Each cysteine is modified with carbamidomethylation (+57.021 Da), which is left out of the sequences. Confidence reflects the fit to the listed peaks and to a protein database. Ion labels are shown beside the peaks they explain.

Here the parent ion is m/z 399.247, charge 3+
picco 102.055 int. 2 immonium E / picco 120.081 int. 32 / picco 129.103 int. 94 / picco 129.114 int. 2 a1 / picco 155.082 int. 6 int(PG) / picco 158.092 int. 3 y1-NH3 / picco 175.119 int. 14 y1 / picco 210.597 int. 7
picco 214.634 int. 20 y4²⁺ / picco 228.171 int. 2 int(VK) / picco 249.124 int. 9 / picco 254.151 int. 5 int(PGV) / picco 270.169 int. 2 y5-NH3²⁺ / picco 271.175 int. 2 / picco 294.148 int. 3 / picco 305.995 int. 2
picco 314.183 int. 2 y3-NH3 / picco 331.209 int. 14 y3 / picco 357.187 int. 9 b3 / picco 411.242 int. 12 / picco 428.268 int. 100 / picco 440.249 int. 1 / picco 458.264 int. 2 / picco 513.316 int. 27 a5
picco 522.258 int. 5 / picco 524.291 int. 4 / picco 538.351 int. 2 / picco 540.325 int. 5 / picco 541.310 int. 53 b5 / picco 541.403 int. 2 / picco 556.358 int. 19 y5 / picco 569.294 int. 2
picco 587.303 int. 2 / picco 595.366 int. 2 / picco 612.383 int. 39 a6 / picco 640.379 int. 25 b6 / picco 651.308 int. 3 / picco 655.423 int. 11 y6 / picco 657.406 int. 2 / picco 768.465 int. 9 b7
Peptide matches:
- RAEAIVKPGVR (confidence 99%)
Modified residues: none
Calculated monoisotopic mass: 1194.7197 Da
Protein match: Peptidase, M24 family (CD630_26130, Q182U6)
Neutral mass: 1194.719 Da

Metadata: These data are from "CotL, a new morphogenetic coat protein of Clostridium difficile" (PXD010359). The sample material stems from Clostridioides difficile 630. Sample conditions: strain: 630; material: spores; extract: total spore proteins, urea 8 M. The digestion used trypsin. Spectra from Q Exactive HF, fragmentation method HCD.